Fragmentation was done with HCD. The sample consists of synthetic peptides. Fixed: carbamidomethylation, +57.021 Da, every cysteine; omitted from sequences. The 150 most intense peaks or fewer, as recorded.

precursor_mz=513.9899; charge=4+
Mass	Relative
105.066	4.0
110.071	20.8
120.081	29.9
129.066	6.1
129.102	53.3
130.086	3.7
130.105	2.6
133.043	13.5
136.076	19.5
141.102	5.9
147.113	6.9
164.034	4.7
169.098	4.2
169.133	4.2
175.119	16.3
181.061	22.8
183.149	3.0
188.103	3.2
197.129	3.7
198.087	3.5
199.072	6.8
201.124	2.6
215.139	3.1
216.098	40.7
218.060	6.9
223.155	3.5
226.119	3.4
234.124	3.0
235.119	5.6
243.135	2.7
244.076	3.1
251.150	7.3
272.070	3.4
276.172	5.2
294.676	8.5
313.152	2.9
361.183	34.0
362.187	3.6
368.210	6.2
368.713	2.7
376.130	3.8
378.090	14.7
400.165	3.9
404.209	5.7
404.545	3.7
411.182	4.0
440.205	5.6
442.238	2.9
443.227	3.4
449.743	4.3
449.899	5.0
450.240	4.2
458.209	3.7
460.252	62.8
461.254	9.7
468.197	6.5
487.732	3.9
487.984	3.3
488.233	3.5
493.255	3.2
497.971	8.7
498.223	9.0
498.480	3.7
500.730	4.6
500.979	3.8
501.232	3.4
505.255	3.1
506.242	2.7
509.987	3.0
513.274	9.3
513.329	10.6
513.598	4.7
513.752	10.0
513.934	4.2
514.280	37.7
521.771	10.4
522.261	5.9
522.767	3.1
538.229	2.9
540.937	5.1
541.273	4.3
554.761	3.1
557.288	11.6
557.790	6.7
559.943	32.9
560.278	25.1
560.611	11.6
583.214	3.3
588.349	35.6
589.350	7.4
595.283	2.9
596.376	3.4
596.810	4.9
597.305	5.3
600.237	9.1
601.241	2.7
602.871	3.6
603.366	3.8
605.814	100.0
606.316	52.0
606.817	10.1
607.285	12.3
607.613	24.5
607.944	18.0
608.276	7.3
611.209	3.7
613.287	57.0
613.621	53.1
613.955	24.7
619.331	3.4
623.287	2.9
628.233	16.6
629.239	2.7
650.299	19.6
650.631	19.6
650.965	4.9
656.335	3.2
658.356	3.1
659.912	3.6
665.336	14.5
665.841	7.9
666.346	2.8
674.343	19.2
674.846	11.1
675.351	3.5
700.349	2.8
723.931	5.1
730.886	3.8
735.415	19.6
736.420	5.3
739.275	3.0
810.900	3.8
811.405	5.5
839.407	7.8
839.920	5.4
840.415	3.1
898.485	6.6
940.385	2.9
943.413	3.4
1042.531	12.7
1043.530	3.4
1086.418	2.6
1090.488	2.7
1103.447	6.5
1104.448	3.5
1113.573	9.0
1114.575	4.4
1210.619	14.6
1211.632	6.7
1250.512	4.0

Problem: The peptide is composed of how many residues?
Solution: Its length is 18 residues.

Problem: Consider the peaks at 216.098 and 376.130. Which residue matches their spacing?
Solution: Observed difference: 160.032. Matching residue: cysteine (C) with carbamidomethylation. Residue mass: 160.031.

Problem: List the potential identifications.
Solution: SQCGCLHPAGSYFKVGER 99%

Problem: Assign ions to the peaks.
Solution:
- 605.814: y11^2
- 460.252: y4
- 613.287: y16^3
- 613.621: y16^3 M+1
- 606.316: y11^2 M+1
- 216.098: b2
- 588.349: y5
- 361.183: y3
- 559.943: y15^3
- 120.081: immonium F
- 560.278: y15^3 M+1
- 613.955: y16^3 M+2
- 110.071: immonium H
- 735.415: y6
- 136.076: immonium Y
- 674.343: y12^2
- 175.119: y1
- 378.090: internal CGC
- 1210.619: y11
- 665.336: y12-H2O^2
- 133.043: immonium C(cam)
- 1042.531: y9
- 557.288: y10^2
- 560.611: y15^3 M+2
- 674.846: y12^2 M+1
- 521.771: y9^2
- 606.817: y11^2 M+2
- 461.254: y4 M+1
- 1113.573: y10
- 294.676: y5^2
- 665.841: y12-H2O^2 M+1
- 839.407: y15^2
- 589.350: y5 M+1
- 251.150: internal LH
- 218.060: internal CG
- 199.072: b2-NH3
- 557.790: y10^2 M+1
- 1211.632: y11 M+1
- 898.485: y7
- 368.210: y6^2
- 129.066: internal AG
- 141.102: internal PA-CO
- 404.209: y11^3
- 235.119: internal HP
- 811.405: y14^2 M+1
- 597.305: y11-NH3^2
- 736.420: y6 M+1
- 276.172: internal FK
- 540.937: y14^3
- 449.899: y12^3
- 596.810: y11-H2O^2
- 1114.575: y10 M+1
- 449.743: y7^2
- 541.273: y14^3 M+1
- 169.098: internal PA
- 450.240: y7^2 M+1
- 411.182: internal CLH
- 730.886: y13^2
- 810.900: y14^2
- 376.130: b3
- 404.545: y11^3 M+1
- 362.187: y3 M+1
- 223.155: internal LH-CO
- 198.087: b2-H2O
- 675.351: y12^2 M+2
- 1043.530: y9 M+1
- 226.119: internal PAG
- 443.227: y4-NH3
- 188.103: a2
- 493.255: y8^2
- 940.385: b8
- 313.152: internal PAGS
- 442.238: y4-H2O
- 666.346: y12-H2O^2 M+2
- 368.713: y6^2 M+1

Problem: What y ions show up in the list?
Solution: y1, y3, y4, y5, y6, y7, y8, y9, y10, y11, y12, y13, y14, y15 and y16.

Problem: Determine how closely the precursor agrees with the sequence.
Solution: A theoretical m/z of 513.9899 puts the error at 0.0 ppm.

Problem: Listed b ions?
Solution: b2, b3 and b8.